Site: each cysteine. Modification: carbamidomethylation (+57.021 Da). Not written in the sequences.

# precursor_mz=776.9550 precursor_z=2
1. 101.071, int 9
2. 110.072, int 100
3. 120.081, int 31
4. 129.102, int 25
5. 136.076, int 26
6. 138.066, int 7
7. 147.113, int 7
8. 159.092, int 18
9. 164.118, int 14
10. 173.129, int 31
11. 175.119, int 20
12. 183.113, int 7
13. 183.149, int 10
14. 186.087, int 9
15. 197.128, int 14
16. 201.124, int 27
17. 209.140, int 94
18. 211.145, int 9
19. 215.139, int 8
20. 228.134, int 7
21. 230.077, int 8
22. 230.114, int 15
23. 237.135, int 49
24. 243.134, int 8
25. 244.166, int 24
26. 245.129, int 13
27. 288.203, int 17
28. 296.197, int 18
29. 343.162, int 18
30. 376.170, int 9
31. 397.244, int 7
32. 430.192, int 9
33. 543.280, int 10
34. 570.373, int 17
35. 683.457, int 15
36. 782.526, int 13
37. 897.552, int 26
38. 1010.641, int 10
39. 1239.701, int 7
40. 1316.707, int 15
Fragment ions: 129.102 (y1-H2O), 147.113 (y1), 173.129 (a2), 183.113 (b2-H2O), 201.124 (b2), 244.166 (y2), 296.197 (b3-H2O), 343.162 (int IND), 430.192 (int SIND), 543.280 (b5), 570.373 (y5), 683.457 (y6), 782.526 (y7), 897.552 (y8), 1010.641 (y9), 1239.701 (y11)
Interpretation: LSINDIDVLGRLPK - 0.99
Error: -1.9 ppm
Backbone bonds with an ion: 9 of 13
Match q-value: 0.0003
Order taken from the database: L1-S2, N4-D5, G10-L12

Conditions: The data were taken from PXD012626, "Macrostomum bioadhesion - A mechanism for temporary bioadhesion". This sample is of Macrostomum lignano origin. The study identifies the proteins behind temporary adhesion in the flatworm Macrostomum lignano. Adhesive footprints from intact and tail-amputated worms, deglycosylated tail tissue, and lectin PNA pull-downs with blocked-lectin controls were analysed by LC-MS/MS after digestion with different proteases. Protein cleavage by trypsin. Spectra from Q Exactive, fragmentation method HCD.